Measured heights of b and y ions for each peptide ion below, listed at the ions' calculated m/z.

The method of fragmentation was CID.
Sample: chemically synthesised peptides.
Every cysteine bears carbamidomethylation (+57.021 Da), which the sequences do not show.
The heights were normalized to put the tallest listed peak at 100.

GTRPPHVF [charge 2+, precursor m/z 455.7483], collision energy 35
159.076 1 b2
166.086 18 y1
255.145 1 b5^2
265.155 13 y2
315.178 10 b3
323.675 62 b6^2
373.209 100 b7^2
376.714 1 y6^2
402.214 2 y3
412.230 2 b4
427.238 1 y7^2
499.266 6 y4
509.283 1 b5
596.319 8 y5
646.342 37 b6
745.410 9 b7
752.420 1 y6

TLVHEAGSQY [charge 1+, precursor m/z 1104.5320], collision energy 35
314.207 1 b3
397.172 1 y3
451.266 18 b4
454.193 1 y4
525.230 4 y5
580.309 60 b5
651.346 57 b6
654.273 5 y6
708.367 35 b7
791.332 82 y7
795.400 42 b8
890.400 26 y8
923.458 100 b9
1003.484 1 y9

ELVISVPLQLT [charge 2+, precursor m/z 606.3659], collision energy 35
233.150 1 y2
243.134 1 b2
342.202 3 b3
361.208 1 y3
455.286 6 b4
474.292 1 y4
542.318 4 b5
571.345 100 y5
641.387 58 b6
670.413 4 y6
738.440 1 b7
757.445 9 y7
851.524 2 b8
870.529 4 y8
969.598 1 y9
979.582 5 b9
1092.666 2 b10

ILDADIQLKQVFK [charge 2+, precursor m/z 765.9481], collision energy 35
227.175 4 b2
294.181 23 y2
342.202 12 b3
393.250 17 y3
413.239 5 b4
445.777 1 y7^2
502.319 18 y8^2
521.308 32 y4
528.266 32 b5
559.832 8 y9^2
595.351 69 y10^2
619.361 8 b11^2
641.350 13 b6
649.403 43 y5
652.864 100 y11^2
692.895 5 b12^2
709.406 61 y12^2
769.409 8 b7
882.493 23 b8
890.546 53 y7
1003.630 49 y8
1010.588 10 b9
1118.657 30 y9
1138.647 16 b10
1189.694 14 y10
1237.715 32 b11
1304.721 37 y11
1384.783 19 b12
1417.805 1 y12

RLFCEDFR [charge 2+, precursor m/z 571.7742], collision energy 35
175.119 1 y1
270.192 1 b2
289.149 1 b4^2
322.187 81 y2
353.671 1 b5^2
417.261 1 b3
437.182 1 y6^2
437.214 1 y3
484.718 1 b7^2
493.724 1 y7^2
566.257 1 y4
577.292 1 b4
706.334 2 b5
726.288 1 y5
821.361 100 b6
873.356 1 y6
968.429 2 b7
986.440 1 y7

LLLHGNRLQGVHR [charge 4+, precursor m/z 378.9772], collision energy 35
156.593 1 y2^2
156.761 1 y4^3
175.119 1 y1
199.447 12 y5^3
206.127 1 y3^2
227.175 6 b2
237.142 1 y6^3
239.163 1 b4^2
268.833 1 b7^3
289.175 1 y7^3
298.667 1 y5^2
312.178 2 y2
327.190 1 y8^3
340.259 1 b3
346.197 3 y9^3
349.214 1 b9^3
355.209 1 y6^2
368.221 1 b10^3
391.883 23 y10^3
401.244 1 b11^3
402.746 1 b7^2
411.246 1 y3
429.578 100 y11^3
433.259 1 y7^2
446.930 1 b12^3
459.288 1 b8^2
467.272 50 y12^3
477.318 1 b4
490.281 1 y8^2
518.792 9 y9^2
523.317 1 b9^2
534.340 1 b5
551.828 2 b10^2
587.321 1 y10^2
596.326 1 y5
601.362 1 b11^2
643.863 1 y11^2
648.383 1 b6
700.405 1 y12^2
709.410 1 y6
804.484 1 b7
917.568 1 b8

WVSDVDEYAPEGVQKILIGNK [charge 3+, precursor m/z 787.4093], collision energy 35
261.156 2 y2
286.155 38 b2
318.177 7 y3
329.218 2 y6^2
373.187 8 b3
393.266 1 y7^2
431.261 6 y4
457.295 4 y8^2
488.214 13 b4
535.340 11 y10^2
544.345 18 y5
587.282 14 b5
599.861 5 y11^2
648.388 70 y12^2
657.429 11 y6
683.906 67 y13^2
702.309 15 b6
765.438 100 y14^2
829.959 32 y15^2
831.352 11 b7
852.399 4 b15^2
913.583 7 y8
937.007 71 y17^2
1012.651 7 y9
1022.025 5 b18^2
1065.452 13 b9
1069.673 8 y10
1107.557 21 b20^2
1162.505 3 b10
1198.715 4 y11
1291.548 2 b11
1295.768 6 y12
1348.569 2 b12
1366.805 3 y13
1447.638 1 b13
1529.869 1 y14

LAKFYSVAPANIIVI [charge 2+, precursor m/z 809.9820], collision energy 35
231.170 2 y2
313.223 2 b3
344.254 2 y3
405.231 1 b7^2
457.338 1 y4
460.292 3 b4
489.276 1 b9^2
571.381 3 y5
581.816 6 b11^2
623.355 17 b5
638.358 16 b12^2
642.419 1 y6
694.900 20 b13^2
710.387 8 b6
739.471 76 y7
744.435 30 b14^2
753.440 2 y14^2
880.493 100 b8
909.577 5 y9
977.545 2 b9
996.609 11 y10
1048.583 5 b10
1159.672 3 y11
1162.625 5 b11
1275.710 16 b12
1306.741 5 y12
1388.794 25 b13
1434.836 1 y13
1487.862 1 b14
1505.873 1 y14

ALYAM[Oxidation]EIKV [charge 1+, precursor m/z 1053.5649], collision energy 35
348.192 12 b3
359.265 4 y3
419.229 5 b4
488.308 3 y4
566.264 10 b5
635.343 9 y5
695.307 83 b6
706.380 15 y6
808.391 100 b7
869.444 16 y7
936.486 24 b8
982.528 1 y8

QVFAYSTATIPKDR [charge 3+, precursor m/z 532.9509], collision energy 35
175.119 3 y1
228.134 4 b2
258.150 3 y4^2
290.146 1 y2
314.692 1 y5^2
365.216 1 y6^2
375.203 1 b3
400.735 2 y7^2
446.240 1 b4
451.259 9 y8^2
494.775 85 y9^2
515.294 17 y4
576.306 100 y10^2
611.825 38 y11^2
628.378 1 y5
654.353 1 b12^2
685.359 68 y12^2
696.335 1 b6
711.867 1 b13^2
729.425 1 y6
734.893 1 y13^2
797.383 1 b7
800.462 1 y7
868.420 1 b8
901.510 1 y8
969.468 1 b9

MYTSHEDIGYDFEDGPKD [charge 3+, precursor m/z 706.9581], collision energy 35
262.140 2 y2
266.124 1 y5^2
295.111 8 b2
310.628 1 b5^2
359.193 6 y3
375.150 1 b6^2
396.159 3 b3
404.180 9 y7^2
416.214 20 y4
432.663 6 b7^2
461.693 14 y8^2
483.191 3 b4
489.205 12 b8^2
517.716 10 b9^2
531.241 27 y5
543.225 34 y9^2
571.735 16 y10^2
599.248 38 b10^2
620.250 7 b5
628.278 20 y11^2
656.761 97 b11^2
660.284 40 y6
685.791 18 y12^2
730.295 12 b12^2
749.292 3 b6
750.312 3 y13^2
794.817 20 b13^2
807.352 60 y7
818.842 4 y14^2
852.330 23 b14^2
862.358 9 y15^2
864.319 22 b7
880.841 16 b15^2
912.882 100 y16^2
922.379 96 y8
929.367 11 b16^2
977.403 41 b8
993.415 22 b17^2
994.413 63 y17^2
1034.425 32 b9
1085.442 22 y9
1142.464 31 y10
1197.488 10 b10
1255.548 1 y11
1312.515 7 b11
1370.575 1 y12
1459.583 1 b12
1703.653 1 b14
1760.674 1 b15

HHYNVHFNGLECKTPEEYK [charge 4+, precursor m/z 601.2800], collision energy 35
219.598 1 b3^2
220.113 1 y3^2
263.458 3 b6^3
275.125 12 b2
310.176 28 y2
312.481 4 b7^3
326.154 7 b5^2
333.161 7 y5^2
350.495 6 b8^3
352.167 2 y8^3
369.502 3 b9^3
383.685 12 y6^2
394.683 20 b6^2
395.182 20 y9^3
407.197 3 b10^3
438.188 4 b3
450.211 2 b11^3
451.883 21 y11^3
468.217 18 b7^2
489.898 3 y12^3
503.554 4 b12^3
525.239 25 b8^2
527.747 43 y8^2
546.253 5 b13^3
552.231 18 b4
553.749 11 b9^2
568.261 37 y4
579.935 64 b14^3
584.607 37 y14^3
592.269 100 y9^2
610.291 11 b10^2
612.286 4 b15^3
617.630 7 y15^3
648.811 6 y10^2
651.300 24 b5
655.300 3 b16^3
655.644 6 y16^3
665.314 47 y5
674.813 44 b11^2
677.321 9 y11^2
698.315 45 b17^3
709.998 49 y17^3
734.343 18 y12^2
752.669 8 b18^3
754.828 27 b12^2
755.685 52 y18^3
766.362 25 y6
788.359 9 b6
807.877 31 y13^2
818.875 30 b13^2
869.399 2 b14^2
876.406 10 y14^2
894.457 4 y7
935.427 3 b7
982.447 4 b16^2
982.962 4 y16^2
1046.968 3 b17^2
1049.470 1 b8
1054.487 15 y8
1064.494 1 y17^2
1106.491 1 b9
1128.500 1 b18^2
1183.530 1 y9
1219.576 1 b10
1348.618 1 b11
1353.635 1 y11
1508.649 1 b12